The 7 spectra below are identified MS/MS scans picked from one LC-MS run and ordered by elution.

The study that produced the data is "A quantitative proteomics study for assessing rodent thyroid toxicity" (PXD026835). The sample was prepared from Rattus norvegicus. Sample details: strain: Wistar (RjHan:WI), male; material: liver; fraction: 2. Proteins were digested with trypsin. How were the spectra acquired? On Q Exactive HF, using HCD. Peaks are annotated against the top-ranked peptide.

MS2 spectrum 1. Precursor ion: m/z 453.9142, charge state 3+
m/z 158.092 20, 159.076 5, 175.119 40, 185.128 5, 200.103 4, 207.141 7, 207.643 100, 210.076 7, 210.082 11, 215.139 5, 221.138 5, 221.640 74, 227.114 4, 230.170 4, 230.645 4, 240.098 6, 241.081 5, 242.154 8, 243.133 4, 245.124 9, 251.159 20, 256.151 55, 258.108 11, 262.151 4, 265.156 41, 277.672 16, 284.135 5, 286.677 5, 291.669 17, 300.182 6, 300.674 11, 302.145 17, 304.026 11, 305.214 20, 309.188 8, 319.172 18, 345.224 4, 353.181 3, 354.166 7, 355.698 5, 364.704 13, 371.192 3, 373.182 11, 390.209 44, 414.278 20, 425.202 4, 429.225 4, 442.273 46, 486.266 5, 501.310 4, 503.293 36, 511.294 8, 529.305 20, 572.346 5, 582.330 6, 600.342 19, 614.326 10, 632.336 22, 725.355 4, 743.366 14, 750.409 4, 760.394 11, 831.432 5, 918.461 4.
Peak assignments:
* 175.119 = y1 +R
* 262.151 = y2 +S
* 319.172 = y3 +G
* 390.209 = y4 +A
* 503.293 = y5 +L
* 632.336 = y6 +E
* 760.394 = y7 +Q
* 831.432 = y8 +A
* 918.461 = y9 +S
* 442.273 = b1 +[TMTpro]-H
* 221.640 = b1++
* 529.305 = b2 +S
* 265.156 = b2++
* 600.342 = b3 +A
* 300.674 = b3++
* 364.704 = b4++ +Q
* 429.225 = b5++ +E
* 158.092 = y1-NH3
* 245.124 = y2-NH3
* 302.145 = y3-NH3
* 373.182 = y4-NH3
* 486.266 = y5-NH3
* 614.326 = y6-H2O
* 743.366 = y7-NH3
* 511.294 = b2-H2O
* 256.151 = b2-H2O++
* 582.330 = b3-H2O
* 291.669 = b3-H2O++
* 355.698 = b4-H2O++
* 414.278 = a1
* 501.310 = a2
* 572.346 = a3
* 159.076 = int. SA
* 185.128 = int. LA
* 200.103 = int. AQ
* 215.139 = int. EL-CO
* 240.098 = int. QE-H2O
* 243.133 = int. EL
* 258.108 = int. QE
* 353.181 = int. QEL-H2O
* 371.192 = int. QEL
* 305.214 = tag ion
Top hit: [TMTpro]-HSAQELAGSR, probability 99%
Chemical formula: C50[13C]7H95N17[15N]2O19
Source protein: Hydroxymethylglutaryl-CoA synthase, mitochondrial (Hmgcs2, P22791)
Residues: 397-406
Taxon: Rattus norvegicus

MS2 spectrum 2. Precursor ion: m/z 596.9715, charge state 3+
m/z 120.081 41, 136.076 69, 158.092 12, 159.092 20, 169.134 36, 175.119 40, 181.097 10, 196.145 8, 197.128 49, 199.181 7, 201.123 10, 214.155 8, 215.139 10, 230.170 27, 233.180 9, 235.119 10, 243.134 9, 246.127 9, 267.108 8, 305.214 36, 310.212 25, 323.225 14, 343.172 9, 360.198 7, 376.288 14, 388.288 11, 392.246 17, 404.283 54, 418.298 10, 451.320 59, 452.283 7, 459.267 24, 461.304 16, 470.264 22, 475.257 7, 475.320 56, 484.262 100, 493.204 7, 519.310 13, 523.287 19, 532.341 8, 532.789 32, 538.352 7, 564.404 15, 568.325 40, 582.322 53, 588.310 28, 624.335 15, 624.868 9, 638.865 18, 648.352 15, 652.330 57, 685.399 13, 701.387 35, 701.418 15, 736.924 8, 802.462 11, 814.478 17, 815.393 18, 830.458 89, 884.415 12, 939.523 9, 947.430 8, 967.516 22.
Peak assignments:
* 175.119 = y1 +R
* 360.198 = y3 +NA
* 459.267 = y4 +V
* 588.310 = y5 +E
* 701.387 = y6 +I
* 814.478 = y7 +I
* 392.246 = b1 +[TMTpro]-S
* 523.287 = b2 +M
* 652.330 = b3 +E
* 815.393 = b4 +Y
* 158.092 = y1-NH3
* 343.172 = y3-NH3
* 624.335 = a3
* 136.076 = imm. Y
* 305.214 = tag ion
Top hit: [TMTpro]-SMEYC[Carbamidomethyl]IIEVNAR, probability 99%
Chemical formula: C70[13C]7H126N18[15N]2O24S2
Source protein: Carbamoyl-phosphate synthase [ammonia], mitochondrial (Cps1, P07756)
Residues: 707-718
Taxon: Rattus norvegicus

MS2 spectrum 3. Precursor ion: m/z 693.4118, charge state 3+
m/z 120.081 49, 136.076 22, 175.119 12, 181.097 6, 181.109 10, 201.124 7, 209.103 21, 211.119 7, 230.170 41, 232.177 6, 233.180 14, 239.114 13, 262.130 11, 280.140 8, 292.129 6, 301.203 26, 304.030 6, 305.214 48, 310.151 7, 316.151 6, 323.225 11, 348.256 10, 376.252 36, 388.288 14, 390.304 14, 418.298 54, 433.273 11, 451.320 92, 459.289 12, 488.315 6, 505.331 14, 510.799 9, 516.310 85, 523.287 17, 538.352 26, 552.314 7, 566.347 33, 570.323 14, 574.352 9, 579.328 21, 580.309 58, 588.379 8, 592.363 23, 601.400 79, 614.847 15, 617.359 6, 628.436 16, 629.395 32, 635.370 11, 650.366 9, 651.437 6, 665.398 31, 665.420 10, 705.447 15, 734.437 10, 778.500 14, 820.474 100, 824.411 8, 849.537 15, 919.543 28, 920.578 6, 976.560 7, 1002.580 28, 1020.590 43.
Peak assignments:
* 451.320 = y1 +K[TMTpro]
* 566.347 = y2 +D
* 665.420 = y3 +V
* 778.500 = y4 +L
* 849.537 = y5 +A
* 920.578 = y6 +A
* 418.298 = b1 +[TMTpro]-L
* 505.331 = b2 +S
* 592.363 = b3 +S
* 705.447 = b4 +L
* 820.474 = b5 +D
* 919.543 = b6 +V
* 1020.590 = b7 +T
* 579.328 = b8++ +H
* 614.847 = b9++ +A
* 650.366 = b10++ +A
* 574.352 = b3-H2O
* 1002.580 = b7-H2O
* 570.323 = b8-H2O++
* 390.304 = a1
* 181.109 = int. HA-CO
* 201.124 = int. SL
* 209.103 = int. HA
* 211.119 = int. TH-CO
* 239.114 = int. TH
* 280.140 = int. HAA
* 310.151 = int. THA
* 316.151 = int. SLD
* 305.214 = tag ion
Top hit: [TMTpro]-LSSLDVTHAALVDK[TMTpro] at M+1, probability 99%
Chemical formula: C80[13C]14H159N19[15N]4O28
Source protein: Glycine N-acyltransferase-like protein (Glyatl1, B1H250)
Residues: 170-183
Taxon: Rattus norvegicus

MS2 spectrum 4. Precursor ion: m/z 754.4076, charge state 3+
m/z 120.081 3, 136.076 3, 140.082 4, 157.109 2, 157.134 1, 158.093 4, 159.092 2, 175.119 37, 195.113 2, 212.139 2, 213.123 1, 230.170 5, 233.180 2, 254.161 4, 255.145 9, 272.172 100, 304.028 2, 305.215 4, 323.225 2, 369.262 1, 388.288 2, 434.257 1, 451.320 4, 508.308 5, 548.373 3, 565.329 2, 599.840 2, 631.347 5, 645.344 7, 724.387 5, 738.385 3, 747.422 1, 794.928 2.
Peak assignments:
* 175.119 = y1 +R
* 272.172 = y2 +P
* 369.262 = b1++ +[TMTpro]-K[TMTpro]
* 508.308 = b3++ +YD
* 565.329 = b4++ +N
* 645.344 = b5++ +C[Carbamidomethyl]
* 738.385 = b6++ +W
* 794.928 = b7++ +L
* 157.109 = y1-H2O
* 158.093 = y1-NH3
* 254.161 = y2-H2O
* 255.145 = y2-NH3
* 136.076 = imm. Y
* 159.092 = imm. W
* 305.215 = tag ion
Top hit: [TMTpro]-K[TMTpro]YDNC[Carbamidomethyl]WLALTDPR at M+1, probability 99%
Chemical formula: C89[13C]14H160N22[15N]4O28S
Source protein: Phosphoenolpyruvate carboxykinase, cytosolic [GTP] (Pck1, P07379)
Residues: 71-83
Taxon: Rattus norvegicus

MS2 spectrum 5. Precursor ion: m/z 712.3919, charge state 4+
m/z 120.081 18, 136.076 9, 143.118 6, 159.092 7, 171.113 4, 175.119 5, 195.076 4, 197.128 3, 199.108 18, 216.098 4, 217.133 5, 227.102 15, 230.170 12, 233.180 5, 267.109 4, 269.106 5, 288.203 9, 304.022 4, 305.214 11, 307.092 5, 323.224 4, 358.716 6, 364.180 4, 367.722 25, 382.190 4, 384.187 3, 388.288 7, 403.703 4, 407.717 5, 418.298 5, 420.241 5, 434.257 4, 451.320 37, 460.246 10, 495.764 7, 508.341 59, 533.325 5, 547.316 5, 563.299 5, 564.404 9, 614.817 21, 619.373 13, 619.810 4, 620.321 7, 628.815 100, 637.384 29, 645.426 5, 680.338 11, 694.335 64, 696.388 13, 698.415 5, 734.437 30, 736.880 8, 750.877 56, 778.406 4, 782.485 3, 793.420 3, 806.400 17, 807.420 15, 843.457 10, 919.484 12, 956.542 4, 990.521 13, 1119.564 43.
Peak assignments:
* 451.320 = y1 +K[TMTpro]
* 508.341 = y2 +G
* 637.384 = y3 +E
* 734.437 = y4 +P
* 367.722 = y4++
* 434.257 = b1 +[TMTpro]-E
* 563.299 = b2 +E
* 620.321 = b3 +G
* 806.400 = b4 +W
* 919.484 = b5 +L
* 990.521 = b6 +A
* 1119.564 = b7 +E
* 628.815 = b8++ +H
* 694.335 = b9++ +M
* 750.877 = b10++ +L
* 807.420 = b11++ +I
* 619.373 = y3-H2O
* 358.716 = y4-H2O++
* 619.810 = b8-H2O++
* 778.406 = a4
* 143.118 = int. LG-CO
* 171.113 = int. LG
* 199.108 = int. PE-CO
* 216.098 = int. TN
* 227.102 = int. PE
* 267.109 = int. EH
* 269.106 = int. HM
* 382.190 = int. HML
* 159.092 = imm. W
* 305.214 = tag ion
Top hit: [TMTpro]-EEGWLAEHMLILGITNPEGK[TMTpro] at M+1, probability 99%
Chemical formula: C116[13C]14H207N27[15N]4O37S
Source protein: Phosphoenolpyruvate carboxykinase, cytosolic [GTP] (Pck1, P07379)
Residues: 257-276
Taxon: Rattus norvegicus

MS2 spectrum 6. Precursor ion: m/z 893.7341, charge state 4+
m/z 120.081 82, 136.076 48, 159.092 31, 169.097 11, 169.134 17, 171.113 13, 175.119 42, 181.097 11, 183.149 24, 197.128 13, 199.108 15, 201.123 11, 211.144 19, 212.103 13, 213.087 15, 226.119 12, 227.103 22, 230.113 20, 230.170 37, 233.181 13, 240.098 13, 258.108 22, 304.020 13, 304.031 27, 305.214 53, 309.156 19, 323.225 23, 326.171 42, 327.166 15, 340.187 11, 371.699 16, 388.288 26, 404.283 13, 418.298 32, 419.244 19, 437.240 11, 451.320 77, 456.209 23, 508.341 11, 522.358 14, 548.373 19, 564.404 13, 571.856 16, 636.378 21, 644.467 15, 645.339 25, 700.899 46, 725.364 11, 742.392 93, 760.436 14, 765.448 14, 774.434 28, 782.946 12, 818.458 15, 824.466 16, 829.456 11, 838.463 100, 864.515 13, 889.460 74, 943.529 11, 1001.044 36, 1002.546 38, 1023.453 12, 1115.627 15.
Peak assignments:
* 175.119 = y1 +R
* 419.244 = y3 +LM
* 645.339 = y5 +PE
* 742.392 = y6 +P
* 371.699 = y6++
* 889.460 = y7 +F
* 1002.546 = y8 +I
* 1115.627 = y9 +L
* 418.298 = b1 +[TMTpro]-L
* 571.856 = b4++ +YEK[TMTpro]
* 636.378 = b5++ +E
* 700.899 = b6++ +E
* 774.434 = b7++ +F
* 838.463 = b8++ +Q
* 943.529 = b10++ +PL
* 1001.044 = b11++ +D
* 725.364 = y6-NH3
* 829.456 = b8-H2O++
* 171.113 = int. PT-CO
* 181.097 = int. PT-H2O
* 183.149 = int. PL-CO
* 199.108 = int. PT
* 211.144 = int. PL
* 212.103 = int. TQ-H2O
* 213.087 = int. DP
* 226.119 = int. QP
* 227.103 = int. PE
* 230.113 = int. TQ
* 240.098 = int. QE-H2O
* 258.108 = int. QE
* 309.156 = int. PTQ-H2O
* 326.171 = int. PLD
* 327.166 = int. PTQ
* 340.187 = int. PEL
* 437.240 = int. PPEL
* 456.209 = int. PTQE
* 120.081 = imm. F
* 136.076 = imm. Y
* 305.214 = tag ion
Top hit: [TMTpro]-LYEK[TMTpro]EEFQPLDPTQELIFPPELMR at M+1, probability 99%
Chemical formula: C153[13C]14H258N32[15N]4O47S
Source protein: Aldehyde oxidase 3 (Aox3, Q5QE80)
Residues: 201-224
Taxon: Rattus norvegicus

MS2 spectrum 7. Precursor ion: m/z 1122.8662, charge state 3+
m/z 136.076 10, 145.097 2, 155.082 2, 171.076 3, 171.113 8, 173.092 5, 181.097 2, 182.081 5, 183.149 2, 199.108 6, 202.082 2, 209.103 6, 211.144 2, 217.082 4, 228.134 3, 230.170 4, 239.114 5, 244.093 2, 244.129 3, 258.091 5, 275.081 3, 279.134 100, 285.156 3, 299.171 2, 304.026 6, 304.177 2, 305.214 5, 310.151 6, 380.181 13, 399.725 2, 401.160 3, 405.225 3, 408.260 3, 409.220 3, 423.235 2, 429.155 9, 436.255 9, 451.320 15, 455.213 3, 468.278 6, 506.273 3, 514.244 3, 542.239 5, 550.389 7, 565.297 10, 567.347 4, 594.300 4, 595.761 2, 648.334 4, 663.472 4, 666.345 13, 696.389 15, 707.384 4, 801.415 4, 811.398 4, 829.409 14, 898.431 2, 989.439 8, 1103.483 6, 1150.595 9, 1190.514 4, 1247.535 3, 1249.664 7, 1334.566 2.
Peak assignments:
* 182.081 = y1 +Y
* 279.134 = y2 +P
* 380.181 = y3 +T
* 436.255 = b1 +[TMTpro]-M
* 565.297 = b2 +E
* 666.345 = b3 +T
* 829.409 = b4 +Y
* 989.439 = b5 +C[Carbamidomethyl]
* 1103.483 = b6 +N
* 1190.514 = b7 +S
* 1247.535 = b8 +G
* 1334.566 = b9 +S
* 648.334 = b3-H2O
* 811.398 = b4-H2O
* 408.260 = a1
* 801.415 = a4
* 145.097 = int. TA-CO
* 155.082 = int. TA-H2O
* 171.113 = int. AV
* 173.092 = int. TA
* 181.097 = int. TP-H2O
* 199.108 = int. TP
* 202.082 = int. NS
* 209.103 = int. HA
* 217.082 = int. TD
* 228.134 = int. IN
* 239.114 = int. TH
* 244.129 = int. TAA
* 275.081 = int. C[Carbamidomethyl]N
* 285.156 = int. NAV
* 299.171 = int. INA
* 310.151 = int. THA
* 409.220 = int. AVTH
* 423.235 = int. THAL
* 136.076 = imm. Y
* 305.214 = tag ion
Top hit: [TMTpro]-METYC[Carbamidomethyl]NSGSTDTSSVINAVTHALTAATPY, probability 90%
Chemical formula: C136[13C]7H225N35[15N]2O52S2
Source protein: D-beta-hydroxybutyrate dehydrogenase, mitochondrial (Bdh1, P29147)
Residues: 284-312
Taxon: Rattus norvegicus